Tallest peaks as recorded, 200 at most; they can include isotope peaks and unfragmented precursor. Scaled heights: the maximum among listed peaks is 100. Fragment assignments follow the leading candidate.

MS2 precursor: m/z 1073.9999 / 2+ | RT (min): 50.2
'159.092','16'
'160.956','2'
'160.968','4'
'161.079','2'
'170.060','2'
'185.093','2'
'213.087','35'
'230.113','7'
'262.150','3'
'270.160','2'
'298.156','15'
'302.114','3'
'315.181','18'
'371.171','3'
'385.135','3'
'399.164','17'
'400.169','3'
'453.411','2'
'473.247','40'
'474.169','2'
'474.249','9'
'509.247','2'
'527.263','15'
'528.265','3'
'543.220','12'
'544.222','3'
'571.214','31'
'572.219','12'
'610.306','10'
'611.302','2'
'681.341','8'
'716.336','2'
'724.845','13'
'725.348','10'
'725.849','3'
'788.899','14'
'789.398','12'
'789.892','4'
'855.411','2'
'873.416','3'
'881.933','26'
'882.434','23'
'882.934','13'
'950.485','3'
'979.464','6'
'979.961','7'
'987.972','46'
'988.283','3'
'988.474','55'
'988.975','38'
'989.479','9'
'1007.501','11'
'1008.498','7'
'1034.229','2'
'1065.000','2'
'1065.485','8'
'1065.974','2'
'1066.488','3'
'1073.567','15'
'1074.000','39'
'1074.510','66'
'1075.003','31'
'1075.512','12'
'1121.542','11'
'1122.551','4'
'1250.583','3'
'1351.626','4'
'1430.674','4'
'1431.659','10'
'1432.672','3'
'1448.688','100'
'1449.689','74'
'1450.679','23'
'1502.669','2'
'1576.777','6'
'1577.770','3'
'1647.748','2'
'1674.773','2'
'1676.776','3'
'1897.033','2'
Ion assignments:
m/z 262.150: y2
m/z 473.247: y4
m/z 610.306: y5
m/z 681.341: y6
m/z 950.485: y9
m/z 1007.501: y10
m/z 1121.542: y11
m/z 1250.583: y12
m/z 1351.626: y13
m/z 1448.688: y14
m/z 724.845: y14^2+
m/z 1576.777: y15
m/z 788.899: y15^2+
m/z 881.933: y16^2+
m/z 987.972: y18^2+
m/z 385.135: b4
m/z 571.214: b5
m/z 1430.674: y14-18
m/z 1431.659: y14-17
m/z 716.336: y14-17^2+
m/z 873.416: y16-17^2+
m/z 979.464: y18-17^2+
m/z 543.220: a5
m/z 1065.000: parent-18^2+
m/z 1065.485: parent-17^2+
m/z 1074.000: parent^2+
m/z 185.093: int DP-28
m/z 213.087: int DP
m/z 302.114: int DW
m/z 315.181: int WK
m/z 399.164: int PDW
m/z 527.263: int PDWK
m/z 159.092: Imm-W
m/z 400.169: int PDW iso1
m/z 474.249: y4 iso1
m/z 528.265: int PDWK iso1
m/z 544.222: a5 iso1
m/z 572.219: b5 iso1
m/z 725.348: y14^2+ iso1
m/z 725.849: y14^2+ iso2
m/z 789.398: y15^2+ iso1
m/z 882.434: y16^2+ iso1
m/z 882.934: y16^2+ iso2
m/z 979.961: y18-17^2+ iso1
m/z 988.474: y18^2+ iso1
m/z 988.975: y18^2+ iso2
m/z 989.479: y18^2+ iso3
m/z 1008.498: y10 iso1
m/z 1074.510: parent^2+ iso1
m/z 1075.003: parent^2+ iso2
m/z 1075.512: parent^2+ iso3
m/z 1122.551: y11 iso1
m/z 1432.672: y14-17 iso1
m/z 1449.689: y14 iso1
m/z 1577.770: y15 iso1
Best match: GDPDWKPTENGPTAAHPNSR, 0.99
Chemical formula: C91H135N29O32
Share of listed intensity explained: 89%
Protein: phosphoenolpyruvate carboxykinase (GTP) (NEMVEDRAFT_v1g166166, A7S416)
Protein positions: 378-397
Organism: Nematostella vectensis
Residues the ladder does not order: G1-D2, P3-D4, P12-A14, P17-N18, S19-R20

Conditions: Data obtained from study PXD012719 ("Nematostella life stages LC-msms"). The sample was prepared from Nematostella vectensis. Enzymatic digestion was performed using trypsin. Acquired on Q Exactive with HCD.